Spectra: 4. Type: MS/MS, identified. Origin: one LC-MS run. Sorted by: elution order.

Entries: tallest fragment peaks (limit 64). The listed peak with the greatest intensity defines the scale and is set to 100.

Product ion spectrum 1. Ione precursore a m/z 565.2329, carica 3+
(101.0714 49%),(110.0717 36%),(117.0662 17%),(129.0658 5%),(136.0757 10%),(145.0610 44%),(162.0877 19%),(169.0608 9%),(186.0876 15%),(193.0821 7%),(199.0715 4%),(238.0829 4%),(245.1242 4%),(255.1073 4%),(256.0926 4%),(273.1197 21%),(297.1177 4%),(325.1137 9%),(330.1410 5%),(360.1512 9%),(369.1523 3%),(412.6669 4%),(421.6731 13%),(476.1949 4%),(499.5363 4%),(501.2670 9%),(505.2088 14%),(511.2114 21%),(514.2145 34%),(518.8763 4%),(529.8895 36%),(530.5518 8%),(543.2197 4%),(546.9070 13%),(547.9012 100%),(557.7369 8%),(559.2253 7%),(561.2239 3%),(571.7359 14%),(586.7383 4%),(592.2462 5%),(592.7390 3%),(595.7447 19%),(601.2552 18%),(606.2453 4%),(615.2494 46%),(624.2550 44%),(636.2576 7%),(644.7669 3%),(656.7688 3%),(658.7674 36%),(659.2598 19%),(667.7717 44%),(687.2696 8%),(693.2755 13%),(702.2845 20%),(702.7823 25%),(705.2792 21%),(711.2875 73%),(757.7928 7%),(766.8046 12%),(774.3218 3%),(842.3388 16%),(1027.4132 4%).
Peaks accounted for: 193.0821 y2 +SS, 330.1410 y3 +H, 561.2239 y6 +SSG, 705.2792 y8 +GS, 842.3388 y9 +H, 421.6731 y9 2+, 1027.4132 y11 +GQ, 514.2145 y11 2+, 595.7447 y12 2+ +Y, 624.2550 y13 2+ +G, 667.7717 y14 2+ +S, 711.2875 y15 2+ +S, 145.0610 b2 +SG, 273.1197 b3 +Q, 360.1512 b4 +S, 369.1523 y4-H2O, 543.2197 y6-H2O, 687.2696 y8-H2O, 412.6669 y9-H2O 2+, 505.2088 y11-H2O 2+, 586.7383 y12-H2O 2+, 615.2494 y13-H2O 2+, 658.7674 y14-H2O 2+, 659.2598 y14-NH3 2+, 702.2845 y15-H2O 2+, 766.8046 y16-NH3 2+, 255.1073 b3-H2O, 256.0926 b3-NH3, 117.0662 a2, 245.1242 a3, 559.2253 precursor-H2O 3+, 186.0876 internal-GQ, 101.0714 Imm-Q, 110.0717 Imm-H, 136.0757 Imm-Y, 702.7823 y15-H2O 2+ isotope
Suggested sequence: SGQSSGYGQHGSSSGHSS
Confidence: high
Close rivals: none
Chemical formula: C65H96N24O30
Backbone bonds with an ion: 11 of 17
Source protein: Hornerin (HRNR, Q86YZ3)
Precursor neutral mass: 1692.677 Da

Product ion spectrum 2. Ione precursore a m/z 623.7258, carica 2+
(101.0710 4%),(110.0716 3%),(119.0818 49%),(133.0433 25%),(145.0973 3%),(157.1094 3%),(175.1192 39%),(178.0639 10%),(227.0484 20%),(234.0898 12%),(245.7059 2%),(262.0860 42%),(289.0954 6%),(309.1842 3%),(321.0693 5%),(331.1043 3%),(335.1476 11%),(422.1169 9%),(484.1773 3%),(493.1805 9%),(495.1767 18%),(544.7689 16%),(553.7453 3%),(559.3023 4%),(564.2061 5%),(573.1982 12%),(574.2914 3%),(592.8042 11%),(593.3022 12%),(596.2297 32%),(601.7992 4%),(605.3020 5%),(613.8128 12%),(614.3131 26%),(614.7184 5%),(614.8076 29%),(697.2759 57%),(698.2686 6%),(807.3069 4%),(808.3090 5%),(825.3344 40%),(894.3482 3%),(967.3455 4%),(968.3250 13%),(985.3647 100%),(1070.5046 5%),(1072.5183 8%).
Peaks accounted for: 175.1192 y1 +R, 335.1476 y2 +C[Carbamidomethyl], 495.1767 y3 +C[Carbamidomethyl], 596.2297 y4 +T, 697.2759 y5 +T, 825.3344 y6 +Q, 985.3647 y7 +C[Carbamidomethyl], 573.1982 y8 2+ +C[Carbamidomethyl], 262.0860 b2 +TC[Carbamidomethyl], 422.1169 b3 +C[Carbamidomethyl], 157.1094 y1-H2O, 808.3090 y6-NH3, 967.3455 y7-H2O, 484.1773 y7-H2O 2+, 234.0898 a2, 614.7184 precursor-H2O 2+, 289.0954 internal-C[Carbamidomethyl]Q, 321.0693 internal-C[Carbamidomethyl]C[Carbamidomethyl], 101.0710 Imm-Q, 133.0433 Imm-C(cam)
Suggested sequence: TC[Carbamidomethyl]C[Carbamidomethyl]QTTC[Carbamidomethyl]C[Carbamidomethyl]R
Confidence: high
Close rivals: none
Chemical formula: C43H75N17O18S4
Backbone bonds with an ion: 8 of 8
Source protein: Keratin-associated protein 4-1 (KRTAP4-1, Q9BYQ7)
Protein positions: 53-61
Precursor neutral mass: 1245.437 Da

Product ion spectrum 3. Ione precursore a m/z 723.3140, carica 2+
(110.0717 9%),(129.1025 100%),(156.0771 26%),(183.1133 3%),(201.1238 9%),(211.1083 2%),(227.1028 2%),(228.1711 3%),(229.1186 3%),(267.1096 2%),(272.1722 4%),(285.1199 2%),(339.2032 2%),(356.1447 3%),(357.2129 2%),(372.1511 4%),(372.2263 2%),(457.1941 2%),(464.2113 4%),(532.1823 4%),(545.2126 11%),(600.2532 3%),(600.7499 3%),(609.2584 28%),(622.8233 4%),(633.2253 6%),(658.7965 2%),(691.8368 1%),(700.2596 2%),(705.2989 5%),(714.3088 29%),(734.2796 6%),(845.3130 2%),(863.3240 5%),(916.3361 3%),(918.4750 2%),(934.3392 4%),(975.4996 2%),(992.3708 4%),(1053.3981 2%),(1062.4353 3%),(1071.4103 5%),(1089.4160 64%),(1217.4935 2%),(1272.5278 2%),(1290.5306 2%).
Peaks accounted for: 156.0771 y1 +H, 285.1199 y2 +E, 372.1511 y3 +S, 532.1823 y4 +C[Carbamidomethyl], 633.2253 y5 +T, 734.2796 y6 +T, 863.3240 y7 +E, 992.3708 y8 +E, 1089.4160 y9 +P, 545.2126 y9 2+, 609.2584 y10 2+ +K, 658.7965 y11 2+ +V, 229.1186 b2 +EV, 357.2129 b3 +K, 267.1096 y2-H2O, 845.3130 y7-H2O, 1071.4103 y9-H2O, 600.2532 y10-H2O 2+, 600.7499 y10-NH3 2+, 211.1083 b2-H2O, 339.2032 b3-H2O, 1272.5278 b11-H2O, 201.1238 a2, 714.3088 precursor-H2O 2+, 227.1028 internal-PE, 228.1711 internal-VK, 356.1447 internal-PEE, 457.1941 internal-PEET, 110.0717 Imm-H
Suggested sequence: EVKPEETTC[Carbamidomethyl]SEH
Confidence: high
Close rivals: none
Chemical formula: C58H92N16O25S
Backbone bonds with an ion: 11 of 11
Source protein: Mitochondrial import inner membrane translocase subunit Tim9 (TIMM9, Q9Y5J7)
Protein positions: 40-51
Precursor neutral mass: 1444.613 Da

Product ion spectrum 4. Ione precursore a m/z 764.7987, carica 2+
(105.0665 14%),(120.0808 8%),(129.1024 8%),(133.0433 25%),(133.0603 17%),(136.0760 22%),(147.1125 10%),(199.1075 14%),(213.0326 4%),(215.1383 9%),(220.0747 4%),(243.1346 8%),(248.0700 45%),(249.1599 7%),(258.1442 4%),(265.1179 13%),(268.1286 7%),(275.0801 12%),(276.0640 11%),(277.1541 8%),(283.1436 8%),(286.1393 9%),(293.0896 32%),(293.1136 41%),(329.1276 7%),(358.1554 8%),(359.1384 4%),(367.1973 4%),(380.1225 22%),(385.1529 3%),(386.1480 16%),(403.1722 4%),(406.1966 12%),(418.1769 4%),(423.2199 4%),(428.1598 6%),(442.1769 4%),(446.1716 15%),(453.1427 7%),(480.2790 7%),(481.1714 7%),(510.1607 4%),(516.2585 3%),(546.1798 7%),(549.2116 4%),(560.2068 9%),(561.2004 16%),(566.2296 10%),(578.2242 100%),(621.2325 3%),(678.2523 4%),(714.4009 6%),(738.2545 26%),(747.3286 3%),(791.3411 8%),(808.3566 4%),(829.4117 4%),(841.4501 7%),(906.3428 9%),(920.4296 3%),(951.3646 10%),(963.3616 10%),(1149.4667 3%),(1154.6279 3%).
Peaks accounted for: 133.0603 y1 +N, 293.0896 y2 +C[Carbamidomethyl], 380.1225 y3 +S, 481.1714 y4 +T, 578.2242 y5 +P, 738.2545 y6 +C[Carbamidomethyl], 906.3428 y8 +PA, 963.3616 y9 +G, 293.1136 b2 +YE, 406.1966 b3 +L, 566.2296 b4 +C[Carbamidomethyl], 791.3411 b7 +GPA, 951.3646 b8 +C[Carbamidomethyl], 1149.4667 b10 +PT, 275.0801 y2-H2O, 276.0640 y2-NH3, 560.2068 y5-H2O, 561.2004 y5-NH3, 265.1179 a2, 199.1075 internal-PT, 215.1383 internal-EL-CO, 220.0747 internal-SC[Carbamidomethyl]-CO, 243.1346 internal-EL, 248.0700 internal-SC[Carbamidomethyl], 268.1286 internal-PTS-H2O, 286.1393 internal-PTS, 329.1276 internal-PAC[Carbamidomethyl], 359.1384 internal-C[Carbamidomethyl]PT, 386.1480 internal-C[Carbamidomethyl]GPA, 446.1716 internal-C[Carbamidomethyl]PTS, 133.0433 Imm-C(cam), 136.0760 Imm-Y
Suggested sequence: YELC[Carbamidomethyl]GPAC[Carbamidomethyl]PTSC[Carbamidomethyl]N
Confidence: high
Close rivals: none
Chemical formula: C61H93N17O23S3
Backbone bonds with an ion: 10 of 12
Source protein: IgGFc-binding protein (FCGBP, Q9Y6R7)
Protein positions: 751-763
Precursor neutral mass: 1527.583 Da

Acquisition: Sampled organism(s): Homo sapiens. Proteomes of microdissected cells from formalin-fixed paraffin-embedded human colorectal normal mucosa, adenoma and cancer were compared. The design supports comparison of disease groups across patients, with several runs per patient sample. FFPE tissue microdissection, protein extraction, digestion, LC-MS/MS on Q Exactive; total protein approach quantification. Experimental condition: material: colorectal tissue, microdissected cells (FFPE); clinical group: adenoma. Ions fragmented via HCD.